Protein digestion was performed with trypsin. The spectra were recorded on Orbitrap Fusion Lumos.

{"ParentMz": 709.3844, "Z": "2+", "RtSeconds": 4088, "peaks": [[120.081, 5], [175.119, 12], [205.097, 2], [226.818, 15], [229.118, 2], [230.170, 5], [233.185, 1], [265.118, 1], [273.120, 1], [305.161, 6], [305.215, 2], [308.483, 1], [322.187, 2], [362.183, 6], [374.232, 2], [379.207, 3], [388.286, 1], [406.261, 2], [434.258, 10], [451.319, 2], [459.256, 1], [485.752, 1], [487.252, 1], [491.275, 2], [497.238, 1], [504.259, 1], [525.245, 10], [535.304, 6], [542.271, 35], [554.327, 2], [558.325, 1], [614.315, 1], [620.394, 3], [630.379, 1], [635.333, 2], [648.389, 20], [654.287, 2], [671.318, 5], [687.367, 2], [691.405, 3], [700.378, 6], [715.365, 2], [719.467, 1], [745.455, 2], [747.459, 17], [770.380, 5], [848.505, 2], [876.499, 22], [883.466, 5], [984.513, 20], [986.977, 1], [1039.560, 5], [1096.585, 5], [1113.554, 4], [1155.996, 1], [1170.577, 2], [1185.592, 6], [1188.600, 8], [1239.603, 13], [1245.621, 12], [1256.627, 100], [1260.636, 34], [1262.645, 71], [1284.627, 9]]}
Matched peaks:
| m/z | ion |
|---|---|
| 175.119 | y1 |
| 322.187 | y2 |
| 379.207 | y3 |
| 542.271 | y4 |
| 671.318 | y5 |
| 770.380 | y6 |
| 883.466 | y7 |
| 984.513 | y8 |
| 434.258 | b1 |
| 535.304 | b2 |
| 648.389 | b3 |
| 747.459 | b4 |
| 876.499 | b5 |
| 1039.560 | b6 |
| 1096.585 | b7 |
| 305.161 | y2-NH3 |
| 362.183 | y3-NH3 |
| 525.245 | y4-NH3 |
| 654.287 | y5-NH3 |
| 630.379 | b3-H2O |
| 406.261 | a1 |
| 620.394 | a3 |
| 848.505 | a5 |
| 700.378 | precursor-H2O++ |
| 120.081 | Imm-F |
| 305.215 | intact tag |
Candidate: [+304.2071]-ETLVEYGFR
Assignment confidence: 99%
Lower-ranked matches: none found
Modifications: a TMTpro tag on the N-terminus; Monoisotopic mass: 1416.7574 Da; Error: -2.2 ppm; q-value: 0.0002; Measured neutral mass: 1416.754 Da